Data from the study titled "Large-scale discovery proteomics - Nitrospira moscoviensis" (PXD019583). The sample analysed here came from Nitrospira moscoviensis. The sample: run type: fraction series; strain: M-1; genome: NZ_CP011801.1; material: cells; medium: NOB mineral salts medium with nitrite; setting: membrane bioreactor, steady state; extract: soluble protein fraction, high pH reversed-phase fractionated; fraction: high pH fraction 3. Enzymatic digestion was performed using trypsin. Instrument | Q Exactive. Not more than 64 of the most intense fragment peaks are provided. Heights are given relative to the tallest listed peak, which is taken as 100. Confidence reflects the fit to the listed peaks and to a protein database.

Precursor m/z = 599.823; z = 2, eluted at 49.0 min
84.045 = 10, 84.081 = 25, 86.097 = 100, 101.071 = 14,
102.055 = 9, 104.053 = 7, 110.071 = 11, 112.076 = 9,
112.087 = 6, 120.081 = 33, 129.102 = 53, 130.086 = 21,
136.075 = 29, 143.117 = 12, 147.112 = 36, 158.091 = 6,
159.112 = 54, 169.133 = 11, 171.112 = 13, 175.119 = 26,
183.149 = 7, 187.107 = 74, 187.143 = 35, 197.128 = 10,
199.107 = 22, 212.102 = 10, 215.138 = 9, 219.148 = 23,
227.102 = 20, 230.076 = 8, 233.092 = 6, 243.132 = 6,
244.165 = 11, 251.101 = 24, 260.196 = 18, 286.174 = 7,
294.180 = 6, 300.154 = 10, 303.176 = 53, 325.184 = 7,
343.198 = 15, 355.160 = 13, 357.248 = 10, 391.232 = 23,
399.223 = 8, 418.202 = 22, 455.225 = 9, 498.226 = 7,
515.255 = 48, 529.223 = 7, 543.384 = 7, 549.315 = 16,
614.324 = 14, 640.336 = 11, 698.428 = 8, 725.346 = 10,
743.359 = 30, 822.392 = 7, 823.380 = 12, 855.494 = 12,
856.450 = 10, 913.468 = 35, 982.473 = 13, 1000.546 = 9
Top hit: SVVGIEVPN[Deamidated]GAR (confidence 99%)
Modified residues: deamidation on N9; Molecular formula: C51H87N15O18; Share of listed intensity explained: 52%; Protein's organism: Nitrospira moscoviensis; Measured neutral mass: 1197.631 Da
What each peak is:
immonium E-H2O: 84.045
immonium L/I: 86.097
immonium E: 102.055
immonium R-NH3: 112.087
int. GI-CO: 143.117
y(1)-NH3+: 158.091
a(2)+: 159.112
int. VP-CO: 169.133
int. GI: 171.112
y(1)+: 175.119
b(2)+: 187.107
int. VP: 197.128
int. IE-CO: 215.138
int. IE: 243.132
b(3)+: 286.174
int. GIE: 300.154
y(3)+: 303.176
b(4)-H2O+: 325.184
b(4)+: 343.198
int. VGIE: 399.223
y(4)+: 418.202
y(5)-NH3+: 498.226
y(5)+: 515.255
y(6)+: 614.324
y(7)-H2O+: 725.346
y(7)+: 743.359
y(8)+: 856.450
y(9)+: 913.468